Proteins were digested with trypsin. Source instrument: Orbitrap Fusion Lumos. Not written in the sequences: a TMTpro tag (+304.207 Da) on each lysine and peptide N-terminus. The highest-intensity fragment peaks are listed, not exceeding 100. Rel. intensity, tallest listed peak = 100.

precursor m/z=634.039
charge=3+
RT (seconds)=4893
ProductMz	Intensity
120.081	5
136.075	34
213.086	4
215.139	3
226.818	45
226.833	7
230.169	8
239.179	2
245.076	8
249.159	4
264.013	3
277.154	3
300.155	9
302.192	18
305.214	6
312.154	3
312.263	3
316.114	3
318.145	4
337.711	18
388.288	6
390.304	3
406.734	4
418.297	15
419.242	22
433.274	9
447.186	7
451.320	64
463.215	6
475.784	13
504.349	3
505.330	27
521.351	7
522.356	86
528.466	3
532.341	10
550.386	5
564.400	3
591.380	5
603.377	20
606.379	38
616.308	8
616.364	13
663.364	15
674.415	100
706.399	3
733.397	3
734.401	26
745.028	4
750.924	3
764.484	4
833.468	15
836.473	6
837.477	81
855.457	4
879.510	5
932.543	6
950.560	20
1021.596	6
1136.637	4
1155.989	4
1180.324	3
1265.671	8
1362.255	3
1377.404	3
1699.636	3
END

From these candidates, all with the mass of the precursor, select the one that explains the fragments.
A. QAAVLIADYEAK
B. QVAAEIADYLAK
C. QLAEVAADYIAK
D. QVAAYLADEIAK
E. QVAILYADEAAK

Candidate D. b and y ions matched to peaks: 4 for A, 7 for B, 4 for C, 13 for D and 7 for E.

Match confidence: high, 99%
Fragment assignments: 136.075 [Y immonium], 245.076 [int(DE)], 249.159 [int(YL-28)], 277.154 [int(YL)], 300.155 [int(LAD)], 305.214 [tag ion], 316.114 [int(ADE)], 433.274 [b1], 451.320 [y1], 463.215 [int(YLAD)], 504.349 [a2], 505.330 [y2-17], 522.356 [y2], 532.341 [b2], 603.377 [b3], 674.415 [b4], 764.484 [y4], 837.477 [b5], 879.510 [y5], 932.543 [b6-18], 950.560 [b6], 1021.596 [b7], 1136.637 [b8], 1265.671 [b9]